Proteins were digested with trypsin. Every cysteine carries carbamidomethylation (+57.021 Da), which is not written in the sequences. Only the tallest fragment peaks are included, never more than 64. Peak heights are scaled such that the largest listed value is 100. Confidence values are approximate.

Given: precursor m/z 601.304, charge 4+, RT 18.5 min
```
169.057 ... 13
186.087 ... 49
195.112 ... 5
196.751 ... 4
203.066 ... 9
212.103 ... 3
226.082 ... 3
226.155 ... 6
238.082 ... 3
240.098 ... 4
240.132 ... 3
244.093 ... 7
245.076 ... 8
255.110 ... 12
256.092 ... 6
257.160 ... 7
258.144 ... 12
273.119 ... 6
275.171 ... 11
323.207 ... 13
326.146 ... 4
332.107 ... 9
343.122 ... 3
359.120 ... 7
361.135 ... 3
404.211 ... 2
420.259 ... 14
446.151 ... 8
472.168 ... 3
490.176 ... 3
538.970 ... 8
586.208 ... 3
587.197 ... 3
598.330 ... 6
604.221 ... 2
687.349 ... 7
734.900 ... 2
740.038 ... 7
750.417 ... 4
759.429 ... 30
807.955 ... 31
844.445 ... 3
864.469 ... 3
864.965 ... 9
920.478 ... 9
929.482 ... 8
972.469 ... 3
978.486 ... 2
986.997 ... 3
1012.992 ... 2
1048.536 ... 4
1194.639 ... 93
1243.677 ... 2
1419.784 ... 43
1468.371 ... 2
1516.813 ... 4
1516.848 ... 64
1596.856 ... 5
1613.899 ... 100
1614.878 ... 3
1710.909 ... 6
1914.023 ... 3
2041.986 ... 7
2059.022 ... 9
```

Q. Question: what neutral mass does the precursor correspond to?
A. 2401.187 Da = 4 × (m/z − 1.00728).

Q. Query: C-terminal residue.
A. K, lysine.

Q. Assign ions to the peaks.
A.
m/z 186.087: b(2)
m/z 195.112: PP internal
m/z 203.066: SD internal
m/z 212.103: NP internal
m/z 226.082: EN-H2O internal
m/z 226.155: PK internal
m/z 244.093: EN internal
m/z 245.076: DE internal
m/z 255.110: b(3)-H2O
m/z 256.092: b(3)-NH3
m/z 257.160: y(2)-H2O
m/z 258.144: y(2)-NH3
m/z 273.119: b(3)
m/z 275.171: y(2)
m/z 323.207: PPK internal
m/z 326.146: b(4)-H2O
m/z 332.107: SDE internal
m/z 359.120: DEN internal
m/z 361.135: SASD internal
m/z 404.211: y(3)
m/z 420.259: PPPK internal
m/z 446.151: SDEN internal
m/z 750.417: y(13)-NH3++
m/z 844.445: y(7)
m/z 864.469: y(15)++
m/z 920.478: y(16)-NH3++
m/z 1194.639: y(10)
m/z 1419.784: y(12)
m/z 1516.848: y(13)
m/z 1596.856: y(14)-NH3
m/z 1613.899: y(14)
m/z 1710.909: y(15)-NH3
m/z 2041.986: y(18)-NH3
m/z 2059.022: y(18)

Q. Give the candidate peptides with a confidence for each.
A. {"NASASDENPPPKPPRPLTEEQK": "very strong"}

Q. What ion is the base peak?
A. m/z 1613.899 corresponds to y(14), i.e. the last 14 residues (PPPKPPRPLTEEQK), charge 1+.

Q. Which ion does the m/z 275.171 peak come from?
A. m/z 275.171: y(2), the last 2 residues (QK), charge 1+.

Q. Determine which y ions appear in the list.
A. y2, y3, y7, y10, y12, y13, y14, y15 and y18.